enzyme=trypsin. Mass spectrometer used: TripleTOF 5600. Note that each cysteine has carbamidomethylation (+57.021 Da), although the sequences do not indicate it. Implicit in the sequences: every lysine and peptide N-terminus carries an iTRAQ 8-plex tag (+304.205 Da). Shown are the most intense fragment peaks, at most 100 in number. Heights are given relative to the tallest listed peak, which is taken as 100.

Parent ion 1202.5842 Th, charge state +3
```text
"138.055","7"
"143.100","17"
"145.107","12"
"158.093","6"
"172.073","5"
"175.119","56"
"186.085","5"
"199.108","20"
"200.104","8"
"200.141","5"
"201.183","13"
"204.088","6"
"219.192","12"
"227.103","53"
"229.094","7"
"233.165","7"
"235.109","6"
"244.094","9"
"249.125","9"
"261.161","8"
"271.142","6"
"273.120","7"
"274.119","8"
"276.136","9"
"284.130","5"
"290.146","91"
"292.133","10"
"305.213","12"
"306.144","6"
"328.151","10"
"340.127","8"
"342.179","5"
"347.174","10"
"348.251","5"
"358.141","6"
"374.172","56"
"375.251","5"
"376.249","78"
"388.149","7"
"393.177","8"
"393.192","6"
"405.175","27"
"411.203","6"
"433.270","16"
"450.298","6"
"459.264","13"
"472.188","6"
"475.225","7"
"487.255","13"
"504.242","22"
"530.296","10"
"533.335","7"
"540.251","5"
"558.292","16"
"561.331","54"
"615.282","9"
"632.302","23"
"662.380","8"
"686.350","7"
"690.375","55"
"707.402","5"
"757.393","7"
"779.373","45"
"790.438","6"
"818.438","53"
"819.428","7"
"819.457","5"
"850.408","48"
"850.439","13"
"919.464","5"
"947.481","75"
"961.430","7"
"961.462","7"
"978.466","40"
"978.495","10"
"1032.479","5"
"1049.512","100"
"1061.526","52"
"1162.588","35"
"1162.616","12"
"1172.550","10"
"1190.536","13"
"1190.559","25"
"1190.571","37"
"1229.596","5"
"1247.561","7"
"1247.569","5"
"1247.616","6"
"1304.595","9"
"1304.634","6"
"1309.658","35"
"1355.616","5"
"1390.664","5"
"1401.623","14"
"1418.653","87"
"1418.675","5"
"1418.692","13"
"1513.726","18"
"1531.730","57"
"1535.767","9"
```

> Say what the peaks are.
158.09: y1-NH3
172.07: int GN
175.12: y1
199.11: int TP
200.10: int AQ
227.10: int PE
229.09: int GGN
233.17: int IF-CO
235.11: int FS
244.09: int EN
249.13: int FT
261.16: int IF
271.14: int AQA
273.12: y2-NH3
274.12: int FSG-H2O
276.14: int FQ
290.15: y2
292.13: int FSG
305.21: tag ion
306.14: int GFT
328.15: int TPE
342.18: int GGNI
347.17: int QAF
348.25: a1
374.17: int PEF
376.25: b1
388.15: y3-NH3
393.18: int SGFT
405.18: y3
433.27: b2
487.26: int PEFL
504.24: y4
533.34: a3
558.29: int PEFLA
561.33: b3
615.28: y5-NH3
632.30: y5
662.38: a4
686.35: int PEFLAQ
690.38: b4
779.37: y6
790.44: a5
818.44: b5
850.41: y7
947.48: b6
961.43: y8-NH3
978.47: y8
1032.48: y9-NH3
1049.51: y9
1061.53: b7
1162.59: y10
1172.55: b8-H2O
1190.56: b8
1247.57: b9
1304.60: b10
1309.66: y11
1401.62: b11-NH3
1418.65: b11
1513.73: b12-H2O
1531.73: b12
1535.77: y13

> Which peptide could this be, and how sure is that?
AGQEQENEGGNIFSGFTPEFLAQAFQVDDR
Match probability: 0.99